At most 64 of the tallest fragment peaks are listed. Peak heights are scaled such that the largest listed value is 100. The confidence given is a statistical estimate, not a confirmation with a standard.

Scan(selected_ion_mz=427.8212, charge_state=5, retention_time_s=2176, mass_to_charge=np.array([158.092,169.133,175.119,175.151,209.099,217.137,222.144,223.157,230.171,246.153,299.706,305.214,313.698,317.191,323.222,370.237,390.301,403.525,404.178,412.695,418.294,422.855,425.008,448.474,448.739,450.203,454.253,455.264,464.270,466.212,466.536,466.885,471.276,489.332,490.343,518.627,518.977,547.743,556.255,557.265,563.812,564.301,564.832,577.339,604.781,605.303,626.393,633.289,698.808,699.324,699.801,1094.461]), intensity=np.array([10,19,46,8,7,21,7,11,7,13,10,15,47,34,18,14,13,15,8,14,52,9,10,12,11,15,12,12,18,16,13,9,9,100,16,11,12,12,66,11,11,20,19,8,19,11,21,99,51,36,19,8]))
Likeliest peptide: [TMTpro]-IAHIMGPPDRC[Carbamidomethyl]EHAAR [confident]
Mass error: -7.1 ppm | Matched intensity: 64% | Measured neutral mass: 2134.070 Da | Stretches of unproven order: P8-E12
Matched peaks:
b2 489.33
y11++ 633.29
y9++ 556.26
b1 418.29
y12++ 698.81
b3++ 313.70
y1 175.12
y3 317.19
b3 626.39
y10++ 604.78
b6++ 464.27
y12+++ 466.21
cleaved tag 305.21
y10+++ 403.53
b4++ 370.24
y2 246.15
a1 390.30
y4 454.25
y9-NH3++ 547.74
b6-H2O++ 455.26
y1-NH3 158.09
y9-NH3 1094.46

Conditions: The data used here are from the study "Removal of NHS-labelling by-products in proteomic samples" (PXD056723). Organisms in this study: Homo sapiens and Bos taurus. Conditions of this sample: strain: Expi293; material: cell line tryptic peptides; treatment: Tris quench. Protease used: trypsin. Which instrument and fragmentation? Orbitrap Ascend and HCD.